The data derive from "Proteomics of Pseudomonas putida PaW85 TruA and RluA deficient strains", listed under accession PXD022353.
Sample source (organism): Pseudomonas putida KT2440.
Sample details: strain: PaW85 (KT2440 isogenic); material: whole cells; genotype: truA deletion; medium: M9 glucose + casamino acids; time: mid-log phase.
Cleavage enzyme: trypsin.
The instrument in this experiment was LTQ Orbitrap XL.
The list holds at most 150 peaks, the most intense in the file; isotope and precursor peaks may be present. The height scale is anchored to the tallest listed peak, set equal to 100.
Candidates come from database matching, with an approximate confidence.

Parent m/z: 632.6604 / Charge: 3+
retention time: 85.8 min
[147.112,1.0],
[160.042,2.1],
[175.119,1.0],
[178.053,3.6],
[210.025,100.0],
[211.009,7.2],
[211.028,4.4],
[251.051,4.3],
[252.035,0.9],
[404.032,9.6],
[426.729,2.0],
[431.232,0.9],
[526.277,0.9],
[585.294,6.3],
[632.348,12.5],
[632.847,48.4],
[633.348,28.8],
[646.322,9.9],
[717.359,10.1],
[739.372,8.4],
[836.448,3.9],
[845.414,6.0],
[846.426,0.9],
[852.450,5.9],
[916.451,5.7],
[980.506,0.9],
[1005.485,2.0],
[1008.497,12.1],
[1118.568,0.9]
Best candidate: GREELPGLQAQASQANAR
Certainty: 90%
Not ruled out: none
Modifications: none
Elemental formula: C77H130N28O28
Matched intensity: 19%
Backbone bonds with an ion: 9 of 17
Protein's organism: Pseudomonas putida
Precursor neutral mass: 1894.959 Da
Assignments: y1 (175.119), y4 (431.232), y6 (646.322), y7 (717.359), y8 (845.414), y9 (916.451), b5 (585.294), b7 (739.372), b8 (852.450), b8²⁺ (426.729), b9 (980.506), b10²⁺ (526.277)